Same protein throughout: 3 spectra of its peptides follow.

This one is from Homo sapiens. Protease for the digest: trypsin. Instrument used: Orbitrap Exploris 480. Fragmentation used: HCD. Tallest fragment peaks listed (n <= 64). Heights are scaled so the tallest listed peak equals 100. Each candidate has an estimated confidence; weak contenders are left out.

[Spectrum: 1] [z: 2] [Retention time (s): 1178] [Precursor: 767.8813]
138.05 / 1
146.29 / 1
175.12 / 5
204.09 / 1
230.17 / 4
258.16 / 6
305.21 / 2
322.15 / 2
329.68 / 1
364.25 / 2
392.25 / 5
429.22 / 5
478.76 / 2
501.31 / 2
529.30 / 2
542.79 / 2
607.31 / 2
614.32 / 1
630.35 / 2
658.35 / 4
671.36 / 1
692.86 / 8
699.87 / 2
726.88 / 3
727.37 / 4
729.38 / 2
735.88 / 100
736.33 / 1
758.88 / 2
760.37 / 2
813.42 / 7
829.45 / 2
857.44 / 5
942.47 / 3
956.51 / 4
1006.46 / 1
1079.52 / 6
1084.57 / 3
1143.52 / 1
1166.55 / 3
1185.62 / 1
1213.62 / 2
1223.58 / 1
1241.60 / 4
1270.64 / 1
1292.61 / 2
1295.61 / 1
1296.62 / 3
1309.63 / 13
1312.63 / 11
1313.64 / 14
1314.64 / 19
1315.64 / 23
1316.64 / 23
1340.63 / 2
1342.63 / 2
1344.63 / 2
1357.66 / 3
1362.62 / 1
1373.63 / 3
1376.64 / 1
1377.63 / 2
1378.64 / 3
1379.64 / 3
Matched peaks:
| m/z | ion |
|---|---|
| 175.12 | y1 |
| 322.15 | y2 |
| 1006.46 | y8 |
| 1143.52 | y9 |
| 392.25 | b1 |
| 529.30 | b2 |
| 658.35 | b3 |
| 729.38 | b4 |
| 857.44 | b5 |
| 429.22 | b5²⁺ |
| 956.51 | b6 |
| 478.76 | b6²⁺ |
| 1084.57 | b7 |
| 542.79 | b7²⁺ |
| 1213.62 | b8 |
| 607.31 | b8²⁺ |
| 258.16 | y2-CH4SO |
| 614.32 | y5-CH4SO |
| 813.42 | y7-CH4SO |
| 942.47 | y8-CH4SO |
| 1079.52 | y9-CH4SO |
| 1342.63 | b9-H2O |
| 364.25 | a1 |
| 501.31 | a2 |
| 630.35 | a3 |
| 829.45 | a5 |
| 1185.62 | a8 |
| 735.88 | prec-CH4SO²⁺ |
| 758.88 | prec-H2O²⁺ |
| 305.21 | tag ion |
Putative IDs:
- [+304.2071]-SHEAQVQEM[+15.9949]R: secure, 99%

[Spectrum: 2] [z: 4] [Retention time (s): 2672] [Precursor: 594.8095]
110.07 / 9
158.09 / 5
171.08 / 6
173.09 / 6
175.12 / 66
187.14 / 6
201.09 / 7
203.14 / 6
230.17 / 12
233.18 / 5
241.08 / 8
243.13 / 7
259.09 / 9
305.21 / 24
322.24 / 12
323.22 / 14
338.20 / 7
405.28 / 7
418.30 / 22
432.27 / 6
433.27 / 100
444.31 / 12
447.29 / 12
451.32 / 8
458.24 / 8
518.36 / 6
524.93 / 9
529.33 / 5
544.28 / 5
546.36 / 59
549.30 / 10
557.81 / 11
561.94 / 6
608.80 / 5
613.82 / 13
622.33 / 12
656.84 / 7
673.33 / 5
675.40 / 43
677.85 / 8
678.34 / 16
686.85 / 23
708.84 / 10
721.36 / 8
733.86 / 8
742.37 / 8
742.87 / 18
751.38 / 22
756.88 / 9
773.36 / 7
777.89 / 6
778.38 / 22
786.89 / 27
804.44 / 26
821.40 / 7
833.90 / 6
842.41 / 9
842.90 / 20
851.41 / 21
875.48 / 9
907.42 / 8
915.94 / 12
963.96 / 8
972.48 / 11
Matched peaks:
| m/z | ion |
|---|---|
| 175.12 | y1 |
| 557.81 | y9²⁺ |
| 622.33 | y10²⁺ |
| 686.85 | y11²⁺ |
| 458.24 | y11³⁺ |
| 751.38 | y12²⁺ |
| 786.89 | y13²⁺ |
| 524.93 | y13³⁺ |
| 851.41 | y14²⁺ |
| 915.94 | y15²⁺ |
| 972.48 | y16²⁺ |
| 433.27 | b1 |
| 546.36 | b2 |
| 675.40 | b3 |
| 804.44 | b4 |
| 875.48 | b5 |
| 158.09 | y1-NH3 |
| 549.30 | y9-NH3²⁺ |
| 613.82 | y10-NH3²⁺ |
| 677.85 | y11-H2O²⁺ |
| 678.34 | y11-NH3²⁺ |
| 742.37 | y12-H2O²⁺ |
| 742.87 | y12-NH3²⁺ |
| 777.89 | y13-H2O²⁺ |
| 778.38 | y13-NH3²⁺ |
| 842.41 | y14-H2O²⁺ |
| 842.90 | y14-NH3²⁺ |
| 907.42 | y15-NH3²⁺ |
| 963.96 | y16-NH3²⁺ |
| 529.33 | b2-NH3 |
| 405.28 | a1 |
| 518.36 | a2 |
| 173.09 | int(EA-CO) |
| 201.09 | int(EA) |
| 241.08 | int(EE-H2O) |
| 243.13 | int(LE) |
| 259.09 | int(EE) |
| 305.21 | tag ion |
Putative IDs:
- [+304.2071]-QLEEAEEESQRINANRR: secure, 99%

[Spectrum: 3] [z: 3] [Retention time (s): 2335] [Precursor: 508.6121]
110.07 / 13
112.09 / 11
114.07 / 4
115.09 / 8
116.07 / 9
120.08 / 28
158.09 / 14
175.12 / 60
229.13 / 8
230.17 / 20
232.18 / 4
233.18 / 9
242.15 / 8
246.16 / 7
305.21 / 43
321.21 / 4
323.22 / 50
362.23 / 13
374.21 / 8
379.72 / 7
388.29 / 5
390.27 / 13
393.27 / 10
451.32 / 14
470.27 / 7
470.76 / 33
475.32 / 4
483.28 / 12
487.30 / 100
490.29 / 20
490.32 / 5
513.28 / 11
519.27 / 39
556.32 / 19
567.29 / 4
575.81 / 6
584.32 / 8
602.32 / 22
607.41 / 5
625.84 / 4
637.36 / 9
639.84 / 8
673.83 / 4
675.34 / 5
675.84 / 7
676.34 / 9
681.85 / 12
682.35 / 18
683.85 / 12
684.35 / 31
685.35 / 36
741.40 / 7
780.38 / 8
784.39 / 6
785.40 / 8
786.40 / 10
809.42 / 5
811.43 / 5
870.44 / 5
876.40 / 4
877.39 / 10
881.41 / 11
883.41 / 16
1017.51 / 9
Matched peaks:
| m/z | ion |
|---|---|
| 175.12 | y1 |
| 246.16 | y2 |
| 374.21 | y3 |
| 487.30 | y4 |
| 602.32 | y5 |
| 379.72 | y6²⁺ |
| 362.23 | b1 |
| 490.29 | b2 |
| 637.36 | b3 |
| 519.27 | b6²⁺ |
| 575.81 | b7²⁺ |
| 639.84 | b8²⁺ |
| 158.09 | y1-NH3 |
| 229.13 | y2-NH3 |
| 470.27 | y4-NH3 |
| 584.32 | y5-H2O |
| 741.40 | y6-NH3 |
| 870.44 | y7-NH3 |
| 1017.51 | y8-NH3 |
| 242.15 | int(LQ) |
| 513.28 | int(RDLQ) |
| 112.09 | R-NH3 immonium |
| 120.08 | F immonium |
| 305.21 | tag ion |
Putative IDs:
- [+304.2071]-GQFERDLQAR: secure, 99%

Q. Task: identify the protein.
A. Myosin-11 (MYH11, P35749).